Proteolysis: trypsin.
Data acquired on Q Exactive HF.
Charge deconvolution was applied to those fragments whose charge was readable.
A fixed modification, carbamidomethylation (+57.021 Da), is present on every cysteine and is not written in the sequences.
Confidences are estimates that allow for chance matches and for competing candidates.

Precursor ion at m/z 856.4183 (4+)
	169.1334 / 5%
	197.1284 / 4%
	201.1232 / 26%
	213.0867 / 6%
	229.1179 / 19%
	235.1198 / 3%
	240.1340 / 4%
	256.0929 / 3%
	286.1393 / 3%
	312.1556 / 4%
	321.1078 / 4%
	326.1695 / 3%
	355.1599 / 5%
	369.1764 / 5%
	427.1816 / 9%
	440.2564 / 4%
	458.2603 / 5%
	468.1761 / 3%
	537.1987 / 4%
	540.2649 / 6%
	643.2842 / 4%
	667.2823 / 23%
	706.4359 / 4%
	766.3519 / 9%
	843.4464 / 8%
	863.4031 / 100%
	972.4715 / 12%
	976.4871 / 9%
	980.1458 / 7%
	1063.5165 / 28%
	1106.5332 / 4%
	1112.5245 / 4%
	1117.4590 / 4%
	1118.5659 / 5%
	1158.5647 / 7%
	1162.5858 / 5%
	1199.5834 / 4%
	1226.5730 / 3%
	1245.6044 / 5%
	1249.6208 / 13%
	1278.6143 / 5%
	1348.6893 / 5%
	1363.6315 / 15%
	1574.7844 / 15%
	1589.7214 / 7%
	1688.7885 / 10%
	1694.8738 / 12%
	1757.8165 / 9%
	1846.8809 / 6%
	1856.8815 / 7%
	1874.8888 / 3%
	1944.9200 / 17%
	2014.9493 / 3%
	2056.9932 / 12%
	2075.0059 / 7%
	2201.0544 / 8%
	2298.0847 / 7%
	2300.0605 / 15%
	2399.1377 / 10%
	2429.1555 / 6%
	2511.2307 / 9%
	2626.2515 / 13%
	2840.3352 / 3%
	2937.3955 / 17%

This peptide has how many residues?
32 residues in total.

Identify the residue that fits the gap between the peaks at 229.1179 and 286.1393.
The gap comes to 57.0214. The residue that fits is glycine (G), residue mass 57.0215.

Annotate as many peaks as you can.
863.4031  y8
1063.5165  y10
201.1232  a2
667.2823  y6
229.1179  b2
2937.3955  y27
1574.7844  y15
2626.2515  y24
1249.6208  y12
427.1816  internal PDVD
2511.2307  y23
976.4871  y9
766.3519  y7
540.2649  internal PDVDL
2429.1555  b23-H2O
213.0867  internal PD
169.1334  internal PV-CO
355.1599  b4-H2O
1348.6893  y13
1162.5858  y11
1199.5834  y22++
1106.5332  y20++
312.1556  internal PDV
197.1284  internal PV
286.1393  b3
326.1695  internal LPD
2840.3352  y26
235.1198  internal HP

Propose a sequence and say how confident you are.
VEGSLPDVDLVSSHFEHPEVSVSLPVSSCSAR 0.99

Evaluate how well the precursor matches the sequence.
The expected m/z is 856.4188, making the error -0.6 ppm.

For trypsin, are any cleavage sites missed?
Missed sites: 0.

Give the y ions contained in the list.
y6, y7, y8, y9, y10, y11, y12, y13, y15, y20, y22, y23, y24, y26 and y27.